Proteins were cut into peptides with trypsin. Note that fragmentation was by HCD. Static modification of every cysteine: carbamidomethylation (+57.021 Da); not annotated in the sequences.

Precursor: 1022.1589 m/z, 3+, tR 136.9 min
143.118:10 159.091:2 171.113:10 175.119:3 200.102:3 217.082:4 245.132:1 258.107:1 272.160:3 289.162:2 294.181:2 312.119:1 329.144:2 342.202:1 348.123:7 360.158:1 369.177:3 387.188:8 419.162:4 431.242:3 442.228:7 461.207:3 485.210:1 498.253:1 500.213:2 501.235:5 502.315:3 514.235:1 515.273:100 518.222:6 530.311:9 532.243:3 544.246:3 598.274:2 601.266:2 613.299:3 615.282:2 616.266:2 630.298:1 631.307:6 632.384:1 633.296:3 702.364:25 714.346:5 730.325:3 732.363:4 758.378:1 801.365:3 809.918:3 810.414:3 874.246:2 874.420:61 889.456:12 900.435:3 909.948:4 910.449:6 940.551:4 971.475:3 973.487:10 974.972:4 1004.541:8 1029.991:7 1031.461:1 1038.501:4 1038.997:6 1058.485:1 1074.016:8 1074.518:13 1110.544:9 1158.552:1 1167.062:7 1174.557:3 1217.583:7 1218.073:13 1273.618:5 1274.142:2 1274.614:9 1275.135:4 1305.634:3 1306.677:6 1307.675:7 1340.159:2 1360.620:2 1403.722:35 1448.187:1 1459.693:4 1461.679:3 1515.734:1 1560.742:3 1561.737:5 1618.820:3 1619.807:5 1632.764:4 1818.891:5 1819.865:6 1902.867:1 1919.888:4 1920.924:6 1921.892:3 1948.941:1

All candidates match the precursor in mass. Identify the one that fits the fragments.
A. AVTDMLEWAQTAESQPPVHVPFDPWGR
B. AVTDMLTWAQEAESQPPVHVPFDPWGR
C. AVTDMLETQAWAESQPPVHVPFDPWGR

B
Matched b and y ions per candidate: 21 for A, 25 for B and 22 for C.

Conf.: 0.99
Peak identities: 515.273 (y4) | 874.420 (y7) | 1403.722 (y12) | 702.364 (y12(2+)) | 1218.073 (b22(2+)) | 1074.518 (y19(2+) isotope) | 143.118 (a2) | 973.487 (y8) | 171.113 (b2) | 1110.544 (y9) | 530.311 (internal PPVHV) | 1074.016 (y19(2+)) | 387.188 (b4) | 1167.062 (y20(2+)) | 1217.583 (y21(2+)) | 348.123 (internal TDM) | 1029.991 (y18-17(2+)) | 1307.675 (y11 isotope) | 1306.677 (y11) | 910.449 (y16(2+) isotope) | 1038.997 (y18(2+) isotope) | 631.307 (b6) | 518.222 (b5) | 714.346 (b7-18) | 1818.891 (y16) | 909.948 (y16(2+)) | 732.363 (b7) | 1038.501 (y18(2+)) | 217.082 (internal TD) | 461.207 (internal TDML) | 613.299 (b6-18) | 175.119 (y1) | 1618.820 (y14) | 369.177 (b4-18) | 810.414 (y14(2+) isotope) | 431.242 (internal PPVH) | 971.475 (b9-18) | 272.160 (b3) | 900.435 (b8-18) | 200.102 (internal AQ) | 809.918 (y14(2+)) | 329.144 (internal AQE) | 500.213 (b5-18) | 1274.142 (y22(2+)) | 294.181 (internal PPV) | 159.091 (Imm-W) | 630.298 (y5) | 1158.552 (y20-17(2+)) | 258.107 (internal QE) | 245.132 (internal ML) | 360.158 (internal DML) | 498.253 (y4-17)